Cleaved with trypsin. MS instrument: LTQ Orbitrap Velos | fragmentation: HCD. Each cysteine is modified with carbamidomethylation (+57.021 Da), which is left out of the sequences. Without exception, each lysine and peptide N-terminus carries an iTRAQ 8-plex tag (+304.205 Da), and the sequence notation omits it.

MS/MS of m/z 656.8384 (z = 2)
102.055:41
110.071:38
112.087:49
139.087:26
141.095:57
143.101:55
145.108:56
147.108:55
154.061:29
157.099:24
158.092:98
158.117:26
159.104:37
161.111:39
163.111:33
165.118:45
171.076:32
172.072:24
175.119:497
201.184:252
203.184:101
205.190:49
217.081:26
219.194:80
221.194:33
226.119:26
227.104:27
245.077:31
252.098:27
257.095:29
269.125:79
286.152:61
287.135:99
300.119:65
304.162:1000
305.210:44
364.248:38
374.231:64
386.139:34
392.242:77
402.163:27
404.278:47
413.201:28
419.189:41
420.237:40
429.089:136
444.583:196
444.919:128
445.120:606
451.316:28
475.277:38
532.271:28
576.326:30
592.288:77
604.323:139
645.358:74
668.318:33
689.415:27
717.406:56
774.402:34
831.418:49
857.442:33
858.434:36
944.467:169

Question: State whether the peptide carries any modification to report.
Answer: Yes; oxidation on M2.

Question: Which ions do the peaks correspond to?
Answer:
102.055  Imm-E
112.087  Imm-R-NH3
158.092  y1-NH3
175.119  y1
286.152  y2-H2O
287.135  y2-NH3
304.162  y2
305.210  cleaved tag
364.248  a1
392.242  b1
402.163  y3-NH3
419.189  y3
475.277  b2-CH4SO
532.271  y4
604.323  b3-CH4SO
645.358  y5
668.318  b3
717.406  b4-CH4SO
774.402  y6
857.442  y7-CH4SO
858.434  y7-CH4SO 13C

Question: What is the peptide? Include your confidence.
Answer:
1) SM(+15.99)ELLDER, 99%

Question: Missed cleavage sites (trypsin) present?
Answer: The peptide contains none.

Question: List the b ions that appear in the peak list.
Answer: b1 and b3.

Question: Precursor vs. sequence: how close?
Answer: Since the calculated m/z is 656.8396, the error works out to -1.9 ppm.

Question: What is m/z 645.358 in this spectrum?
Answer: The ion observed at m/z 645.358 is y5. It represents the last 5 residues (LLDER), charge 1+.